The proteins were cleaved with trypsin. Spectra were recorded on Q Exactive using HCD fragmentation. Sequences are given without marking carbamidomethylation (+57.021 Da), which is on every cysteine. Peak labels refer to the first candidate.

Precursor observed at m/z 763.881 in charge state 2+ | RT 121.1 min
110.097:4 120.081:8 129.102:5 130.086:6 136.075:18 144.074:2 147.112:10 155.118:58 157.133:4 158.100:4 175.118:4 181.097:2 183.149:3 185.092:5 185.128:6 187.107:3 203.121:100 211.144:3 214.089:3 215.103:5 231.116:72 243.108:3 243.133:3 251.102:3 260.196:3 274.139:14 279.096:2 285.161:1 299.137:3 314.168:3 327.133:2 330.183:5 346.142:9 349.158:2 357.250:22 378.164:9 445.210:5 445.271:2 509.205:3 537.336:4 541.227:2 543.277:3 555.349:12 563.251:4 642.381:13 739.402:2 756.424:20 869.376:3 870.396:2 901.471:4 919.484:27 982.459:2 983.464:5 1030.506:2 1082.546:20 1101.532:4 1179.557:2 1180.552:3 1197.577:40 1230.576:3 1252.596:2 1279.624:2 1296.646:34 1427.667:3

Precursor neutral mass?
The value is 1525.747 Da, the product of (m/z − 1.00728) and 2.

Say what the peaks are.
203.121: a2; 231.116: b2; 1197.577: y10; 1296.646: y11; 919.484: y8; 357.250: y3; 1082.546: y9; 756.424: y7; 136.075: imm Y; 642.381: y6; 555.349: y5; 147.112: y1; 346.142: internal-MVD; 378.164: internal-VDY; 130.086: y1-NH3; 129.102: y1-H2O; 330.183: b3; 215.103: internal-VD; 445.210: b4; 185.092: internal-SP; 901.471: y8-H2O; 537.336: y5-H2O; 509.205: internal-MVDY; 187.107: internal-VD-CO; 251.102: internal-DY-CO; 183.149: internal-PL-CO; 211.144: internal-PL; 1180.552: y10-NH3; 299.137: internal-YY-CO; 260.196: y2; 279.096: internal-DY; 1179.557: y10-H2O; 1279.624: y11-NH3; 327.133: internal-YY; 739.402: y7-NH3; 541.227: internal-VDYY

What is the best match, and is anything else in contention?
VMVDYYNSPTPLK, very high, 99%

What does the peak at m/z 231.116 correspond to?
The signal at m/z 231.116 is annotated b2: the first 2 residues (VM), charge 1+.

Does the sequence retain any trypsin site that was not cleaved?
Missed sites: 0.